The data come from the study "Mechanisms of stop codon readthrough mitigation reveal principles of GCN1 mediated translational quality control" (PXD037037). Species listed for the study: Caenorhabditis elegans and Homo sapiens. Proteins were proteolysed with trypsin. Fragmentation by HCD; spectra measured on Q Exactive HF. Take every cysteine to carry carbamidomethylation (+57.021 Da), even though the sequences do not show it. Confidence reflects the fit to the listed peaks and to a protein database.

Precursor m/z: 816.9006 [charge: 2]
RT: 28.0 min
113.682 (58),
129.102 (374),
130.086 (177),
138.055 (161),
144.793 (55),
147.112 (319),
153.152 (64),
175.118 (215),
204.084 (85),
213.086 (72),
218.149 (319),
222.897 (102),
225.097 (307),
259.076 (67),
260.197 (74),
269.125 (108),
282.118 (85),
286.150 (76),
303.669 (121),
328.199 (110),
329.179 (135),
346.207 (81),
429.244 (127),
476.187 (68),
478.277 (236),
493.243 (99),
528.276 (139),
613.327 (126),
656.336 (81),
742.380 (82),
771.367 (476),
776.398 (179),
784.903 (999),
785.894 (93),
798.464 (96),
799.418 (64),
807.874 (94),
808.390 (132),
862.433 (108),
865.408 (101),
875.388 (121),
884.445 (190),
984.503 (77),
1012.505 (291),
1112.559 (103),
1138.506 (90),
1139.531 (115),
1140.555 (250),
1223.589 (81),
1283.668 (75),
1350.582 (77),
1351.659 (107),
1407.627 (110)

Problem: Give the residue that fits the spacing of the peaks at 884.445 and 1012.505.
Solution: The gap is 128.060, which matches glutamine (Q), residue mass 128.059.

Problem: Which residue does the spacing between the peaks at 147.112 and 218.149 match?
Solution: Spacing 71.037 -> alanine (A), residue mass 71.037.

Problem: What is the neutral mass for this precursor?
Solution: Neutral mass = 2 × (m/z − 1.00728) = 1631.787 Da.

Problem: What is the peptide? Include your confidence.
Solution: ERLEQDLQQM(+15.99)QAK [0.99]

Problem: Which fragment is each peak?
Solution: 129.102 y1-H2O+, 130.086 y1-NH3+, 147.112 y1+, 218.149 y2+, 269.125 b2-NH3+, 286.150 b2+, 328.199 y3-H2O+, 329.179 y3-NH3+, 346.207 y3+, 429.244 y4-CH4SO+, 493.243 y4+, 528.276 b4+, 656.336 b5+, 771.367 b6+, 784.903 prec-CH4SO++, 808.390 prec-NH3++, 884.445 b7+, 984.503 a8+, 1012.505 b8+, 1112.559 a9+, 1140.555 b9+, 1351.659 b11-CH4SO+

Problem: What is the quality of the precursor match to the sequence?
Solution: The theoretical value, m/z 816.9041, yields a relative error of -4.3 ppm.